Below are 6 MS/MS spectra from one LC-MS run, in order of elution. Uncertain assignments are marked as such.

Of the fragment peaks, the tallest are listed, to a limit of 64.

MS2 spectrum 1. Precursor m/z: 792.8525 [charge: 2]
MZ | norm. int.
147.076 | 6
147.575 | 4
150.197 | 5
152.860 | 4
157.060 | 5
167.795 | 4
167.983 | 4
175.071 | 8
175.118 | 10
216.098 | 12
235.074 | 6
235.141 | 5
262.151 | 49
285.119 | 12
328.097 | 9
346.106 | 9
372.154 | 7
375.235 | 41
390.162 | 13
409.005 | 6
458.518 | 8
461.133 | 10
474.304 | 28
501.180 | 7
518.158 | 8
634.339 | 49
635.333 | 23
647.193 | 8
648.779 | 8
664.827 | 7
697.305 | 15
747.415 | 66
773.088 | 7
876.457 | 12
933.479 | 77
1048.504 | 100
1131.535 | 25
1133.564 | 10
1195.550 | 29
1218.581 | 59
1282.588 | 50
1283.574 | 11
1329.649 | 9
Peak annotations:
- 175.118: y1 +R
- 262.151: y2 +S
- 375.235: y3 +I
- 474.304: y4 +V
- 634.339: y5 +C[+57.0215]
- 747.415: y6 +L
- 876.457: y7 +E
- 933.479: y8 +G
- 1048.504: y9 +D
- 1195.550: y10 +M[+15.9949]
- 1282.588: y11 +S
- 175.071: b2 +SS
- 390.162: b4 +QS
- 1218.581: y11-CH4SO
- 697.305: y12-NH3 2+
- 157.060: b2-H2O
- 285.119: b3-H2O
- 372.154: b4-H2O
- 147.076: a2
- 216.098: int. SQ
- 235.074: int. SM[+15.9949]
Proposed sequence: SSQSM[+15.9949]DGELC[+57.0215]VISR
Certainty: confident
Protein: 2-keto-4-pentenoate hydratase (B9G79_16850, A0A1Z3NCE4)

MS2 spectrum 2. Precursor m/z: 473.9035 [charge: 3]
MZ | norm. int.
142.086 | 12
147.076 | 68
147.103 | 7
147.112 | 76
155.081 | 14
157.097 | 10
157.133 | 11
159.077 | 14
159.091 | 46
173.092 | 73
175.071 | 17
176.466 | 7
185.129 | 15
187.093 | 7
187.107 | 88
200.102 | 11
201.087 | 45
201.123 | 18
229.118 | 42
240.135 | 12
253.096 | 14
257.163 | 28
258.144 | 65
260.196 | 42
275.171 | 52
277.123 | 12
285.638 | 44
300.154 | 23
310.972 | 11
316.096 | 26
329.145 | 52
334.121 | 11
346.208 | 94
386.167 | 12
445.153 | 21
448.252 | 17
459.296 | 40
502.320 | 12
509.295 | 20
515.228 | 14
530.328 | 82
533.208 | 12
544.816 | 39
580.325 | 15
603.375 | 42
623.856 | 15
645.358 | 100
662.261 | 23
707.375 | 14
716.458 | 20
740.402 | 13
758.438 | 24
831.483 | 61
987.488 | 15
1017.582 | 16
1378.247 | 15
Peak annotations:
- 147.112: y1 +K
- 275.171: y2 +Q
- 346.208: y3 +A
- 459.296: y4 +L
- 530.328: y5 +A
- 645.358: y6 +D
- 758.438: y7 +L
- 201.087: b2 +AE
- 329.145: b3 +Q
- 515.228: b4 +W
- 662.261: b5 +M[+15.9949]
- 257.163: y2-H2O
- 258.144: y2-NH3
- 173.092: a2
- 157.133: int. AL-CO
- 185.129: int. AL
- 200.102: int. AQ
- 201.123: int. LD-CO
- 229.118: int. LD
- 300.154: int. LDA
- 334.121: int. WM[+15.9949]
- 159.091: Imm-W
Proposed sequence: AEQWM[+15.9949]LDALAQK
Certainty: tentative
Next best: AEQWM[+15.9949]IDALAQK (tentative)
These differ only by I and L, which have the same mass.

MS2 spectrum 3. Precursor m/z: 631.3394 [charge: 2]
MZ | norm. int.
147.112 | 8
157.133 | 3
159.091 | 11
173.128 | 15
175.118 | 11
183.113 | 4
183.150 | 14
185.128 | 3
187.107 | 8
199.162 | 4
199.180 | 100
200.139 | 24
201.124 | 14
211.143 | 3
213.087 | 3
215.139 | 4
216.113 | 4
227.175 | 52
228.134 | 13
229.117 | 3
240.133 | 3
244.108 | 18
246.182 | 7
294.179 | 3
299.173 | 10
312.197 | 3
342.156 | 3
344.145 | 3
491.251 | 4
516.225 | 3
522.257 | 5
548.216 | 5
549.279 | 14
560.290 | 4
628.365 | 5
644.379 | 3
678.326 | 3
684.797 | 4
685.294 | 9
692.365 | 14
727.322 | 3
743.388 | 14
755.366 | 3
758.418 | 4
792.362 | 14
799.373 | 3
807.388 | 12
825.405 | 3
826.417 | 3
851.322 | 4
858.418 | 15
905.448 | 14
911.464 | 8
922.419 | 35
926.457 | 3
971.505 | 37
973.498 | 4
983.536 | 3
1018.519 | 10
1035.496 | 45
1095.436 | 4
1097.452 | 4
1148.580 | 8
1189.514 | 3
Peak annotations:
- 147.112: y1 +K
- 246.182: y2 +V
- 522.257: y4 +M[+15.9949]E
- 692.365: y6 +GL
- 807.388: y7 +D
- 922.419: y8 +D
- 1035.496: y9 +L
- 1148.580: y10 +L
- 227.175: b2 +IL
- 628.365: y6-CH4SO
- 743.388: y7-CH4SO
- 858.418: y8-CH4SO
- 971.505: y9-CH4SO
- 199.180: a2
- 201.124: int. LD-CO
- 229.117: int. LD
- 344.145: int. LDD
Proposed sequence: ILLDDGLM[+15.9949]EVK
Certainty: confident
Protein: Pyruvate kinase (B9G79_08650, A0A1Z3N867)

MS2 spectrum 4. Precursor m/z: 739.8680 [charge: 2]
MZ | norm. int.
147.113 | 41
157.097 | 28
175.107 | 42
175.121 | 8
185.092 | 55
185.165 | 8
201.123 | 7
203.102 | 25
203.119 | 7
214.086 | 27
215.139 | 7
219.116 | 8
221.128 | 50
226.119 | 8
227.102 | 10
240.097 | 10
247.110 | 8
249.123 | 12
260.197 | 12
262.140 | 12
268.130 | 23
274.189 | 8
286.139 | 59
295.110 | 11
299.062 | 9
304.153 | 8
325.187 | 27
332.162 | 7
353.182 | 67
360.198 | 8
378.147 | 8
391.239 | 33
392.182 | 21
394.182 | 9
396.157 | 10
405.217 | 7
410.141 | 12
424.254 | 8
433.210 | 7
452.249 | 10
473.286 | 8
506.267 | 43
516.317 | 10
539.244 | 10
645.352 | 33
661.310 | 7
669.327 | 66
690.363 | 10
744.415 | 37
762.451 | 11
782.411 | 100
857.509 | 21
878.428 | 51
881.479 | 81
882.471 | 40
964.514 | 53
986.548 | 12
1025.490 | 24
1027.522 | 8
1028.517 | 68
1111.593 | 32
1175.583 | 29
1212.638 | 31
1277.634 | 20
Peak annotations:
- 147.113: y1 +K
- 260.197: y2 +L
- 391.239: y3 +M
- 506.267: y4 +D
- 669.327: y5 +Y
- 782.411: y6 +L
- 881.479: y7 +V
- 1028.517: y8 +M[+15.9949]
- 1175.583: y9 +F
- 203.102: b2 +TT
- 304.153: b3 +T
- 964.514: y8-CH4SO
- 1111.593: y9-CH4SO
- 1212.638: y10-CH4SO
- 185.092: b2-H2O
- 286.139: b3-H2O
- 433.210: b4-H2O
- 175.107: a2
- 219.116: int. M[+15.9949]V-CO
- 221.128: int. TF-CO
- 247.110: int. M[+15.9949]V
- 249.123: int. TF
- 295.110: int. FM[+15.9949]
- 360.198: int. M[+15.9949]VL
- 378.147: int. TFM[+15.9949]-H2O
- 392.182: int. LYD
- 394.182: int. FM[+15.9949]V
- 396.157: int. TFM[+15.9949]
- 410.141: int. YDM
Proposed sequence: TTTFM[+15.9949]VLYDMLK
Certainty: confident
Protein: Protein tyrosine phosphatase (B9G79_12740, A0A1Z3NAB7)

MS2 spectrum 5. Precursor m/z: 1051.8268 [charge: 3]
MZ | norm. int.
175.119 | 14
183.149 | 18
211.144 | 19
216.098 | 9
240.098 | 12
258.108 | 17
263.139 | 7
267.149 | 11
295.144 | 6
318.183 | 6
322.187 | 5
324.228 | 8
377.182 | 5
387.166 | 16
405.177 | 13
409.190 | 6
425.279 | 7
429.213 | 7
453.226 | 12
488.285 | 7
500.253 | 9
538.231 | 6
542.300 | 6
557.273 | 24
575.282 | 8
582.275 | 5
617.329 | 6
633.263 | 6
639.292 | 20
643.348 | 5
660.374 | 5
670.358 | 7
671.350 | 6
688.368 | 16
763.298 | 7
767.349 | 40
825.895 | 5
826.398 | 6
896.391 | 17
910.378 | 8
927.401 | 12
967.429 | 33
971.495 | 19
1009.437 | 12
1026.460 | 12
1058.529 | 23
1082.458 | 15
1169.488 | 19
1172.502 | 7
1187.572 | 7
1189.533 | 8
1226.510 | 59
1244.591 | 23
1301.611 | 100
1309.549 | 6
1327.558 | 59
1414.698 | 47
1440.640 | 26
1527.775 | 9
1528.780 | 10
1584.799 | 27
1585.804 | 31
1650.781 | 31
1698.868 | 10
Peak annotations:
- 175.119: y1 +R
- 322.187: y2 +F
- 453.226: y3 +M
- 582.275: y4 +E
- 639.292: y5 +G
- 767.349: y7 +GA
- 896.391: y8 +E
- 967.429: y9 +A
- 1082.458: y10 +D
- 1169.488: y11 +S
- 1226.510: y12 +G
- 1327.558: y13 +T
- 1440.640: y14 +I
- 1650.781: y16 +PI
- 825.895: y16 2+
- 1187.572: y22 2+
- 1244.591: y23 2+ +N
- 295.144: b2 +FF
- 409.190: b3 +N
- 538.231: b4 +E
- 927.401: b7 +QNF
- 1026.460: b8 +V
- 1189.533: b9 +Y
- 1309.549: y13-H2O
- 763.298: b6-NH3
- 910.378: b7-NH3
- 1009.437: b8-NH3
- 1172.502: b9-NH3
- 267.149: a2
- 183.149: int. PI-CO
- 211.144: int. PI
- 216.098: int. NT
- 263.139: int. VY
- 324.228: int. PII
- 377.182: int. YVN
- 425.279: int. TPII
- 826.398: y16 2+ M+1
Proposed sequence: FFNEQNFVYVNTPIITGSDAEGAGEMFR
Certainty: confident
Protein: Asparagine--tRNA ligase (asnS, Q6MP15)
Apparently also in the isolation window: EQFLGLIGGESPAWEEALR [z=2] - b2 258.108, b3 405.177, y4 488.285, b5 575.282, y5 617.329, b6 688.368, y8 971.495, y9 1058.529, y12 1301.611, y13 1414.698, y14 1527.775, y15 1584.799

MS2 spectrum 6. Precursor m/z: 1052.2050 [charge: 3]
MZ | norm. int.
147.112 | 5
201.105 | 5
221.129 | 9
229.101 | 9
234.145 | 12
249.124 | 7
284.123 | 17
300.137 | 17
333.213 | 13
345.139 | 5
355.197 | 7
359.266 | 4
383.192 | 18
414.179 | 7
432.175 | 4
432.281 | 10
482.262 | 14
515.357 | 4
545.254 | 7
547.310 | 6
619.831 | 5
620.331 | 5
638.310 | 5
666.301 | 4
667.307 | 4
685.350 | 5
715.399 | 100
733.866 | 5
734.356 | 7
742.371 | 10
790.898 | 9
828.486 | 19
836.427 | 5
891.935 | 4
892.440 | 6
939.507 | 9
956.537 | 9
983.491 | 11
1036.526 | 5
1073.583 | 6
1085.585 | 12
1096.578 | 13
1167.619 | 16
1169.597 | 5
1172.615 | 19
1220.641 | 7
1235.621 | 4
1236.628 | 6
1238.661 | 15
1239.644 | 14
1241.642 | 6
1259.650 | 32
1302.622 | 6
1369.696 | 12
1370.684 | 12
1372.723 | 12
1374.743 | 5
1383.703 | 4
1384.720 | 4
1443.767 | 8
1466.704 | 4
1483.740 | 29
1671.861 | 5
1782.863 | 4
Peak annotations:
- 147.112: y1 +K
- 234.145: y2 +S
- 333.213: y3 +V
- 432.281: y4 +V
- 547.310: y5 +D
- 715.399: y7 +PA
- 828.486: y8 +I
- 956.537: y9 +Q
- 1085.585: y10 +E
- 1172.615: y11 +S
- 1259.650: y12 +S
- 1372.723: y13 +I
- 1443.767: y14 +A
- 1671.861: y16 +PM
- 836.427: y16 2+
- 249.124: b2 +TF
- 983.491: b9
- 1096.578: b10 +I
- 1167.619: b11 +A
- 1238.661: b12 +A
- 619.831: b12 2+
- 1369.696: b13 +M
- 685.350: b13 2+
- 1483.740: b14 +N
- 742.371: b14 2+
- 790.898: b15 2+ +P
- 1782.863: b17 +MA
- 891.935: b17 2+
- 939.507: y9-NH3
- 1241.642: y12-H2O
- 1220.641: b12-H2O
- 1466.704: b14-NH3
- 733.866: b14-NH3 2+
- 221.129: a2
- 201.105: int. PM-CO
- 229.101: int. PM
- 284.123: int. PAD
- 300.137: int. PMA
- 345.139: int. SEQ
- 383.192: int. PADV
- 414.179: int. AMNP
- 432.175: int. SSEQ
- 482.262: int. PADVV
- 620.331: b12 2+ M+1
- 892.440: b17 2+ M+1
Proposed sequence: TFAQDVALHIAAMNPMAISSEQIPADVVSK
Certainty: confident
Protein: Elongation factor Ts (tsf, P61331)

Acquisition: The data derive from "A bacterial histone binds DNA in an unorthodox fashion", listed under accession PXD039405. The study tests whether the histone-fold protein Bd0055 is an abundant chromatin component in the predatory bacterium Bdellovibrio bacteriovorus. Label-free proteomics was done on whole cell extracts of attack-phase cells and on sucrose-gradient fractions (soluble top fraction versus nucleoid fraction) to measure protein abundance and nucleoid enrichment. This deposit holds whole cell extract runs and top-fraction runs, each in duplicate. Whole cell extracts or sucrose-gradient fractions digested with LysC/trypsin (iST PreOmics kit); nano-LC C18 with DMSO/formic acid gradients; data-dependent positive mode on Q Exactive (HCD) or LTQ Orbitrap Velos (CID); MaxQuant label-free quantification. Experimental condition: organism: Bdellovibrio bacteriovorus; material: cells; extract: whole cell extract; method: Q Exactive, HCD, 120 min gradient. Protein cleavage by trypsin. MS2 fragmentation method: HCD.